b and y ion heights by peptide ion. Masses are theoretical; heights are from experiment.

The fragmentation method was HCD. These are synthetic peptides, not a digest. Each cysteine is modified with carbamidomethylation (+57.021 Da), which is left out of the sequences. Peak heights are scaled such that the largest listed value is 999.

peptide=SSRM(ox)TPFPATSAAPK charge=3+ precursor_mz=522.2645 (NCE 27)
147.113 6 y1
244.166 78 y2
290.131 39 b5^2+
315.203 21 y3
338.658 196 b6^2+
371.708 786 y8^2+
386.240 15 y4
412.192 235 b7^2+
460.718 36 b8^2+
473.272 47 y5
478.208 6 b4
496.237 29 b9^2+
546.761 7 b10^2+
574.320 192 y6
579.255 165 b5
645.357 169 y7
676.308 7 b6
742.409 999 y8
823.377 446 b7
889.478 38 y9
986.531 15 y10

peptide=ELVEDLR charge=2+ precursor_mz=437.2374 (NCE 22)
175.119 73 y1
243.134 224 b2
288.203 327 y2
316.174 482 y5^2+
342.202 32 b3
372.716 32 y6^2+
403.230 416 y3
532.273 999 y4
631.341 645 y5
744.425 10 y6

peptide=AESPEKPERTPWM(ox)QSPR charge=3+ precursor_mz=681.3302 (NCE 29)
175.119 33 y1
201.087 444 b2
272.172 25 y2
288.119 152 b3
459.219 28 y7^2+
509.742 31 y8^2+
587.793 48 y9^2+
634.298 36 y5
642.309 30 b6
652.314 94 y10^2+
700.841 999 y11^2+
764.888 322 y12^2+
829.409 224 y13^2+
877.936 522 y14^2+
917.430 38 y7
921.452 377 y15^2+
985.973 43 y16^2+

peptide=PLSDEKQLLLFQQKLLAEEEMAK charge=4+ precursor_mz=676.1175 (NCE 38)
147.113 674 y1
211.144 999 b2
218.150 509 y2
298.176 143 b3
349.190 413 y3
399.703 80 b7^2+
413.203 309 b4
456.245 239 b8^2+
478.233 294 y4
512.787 115 b9^2+
517.265 100 y9^2+
542.246 196 b5
581.313 87 y10^2+
607.276 269 y5
670.341 336 b6
736.318 277 y6
782.906 157 y13^2+
798.399 223 b7
807.355 625 y7
839.448 133 y14^2+
895.990 85 y15^2+
911.483 148 b8
920.439 613 y8
952.532 108 y16^2+
1024.567 158 b9
1033.523 457 y9
1137.651 99 b10
1161.618 213 y10
1289.677 131 y11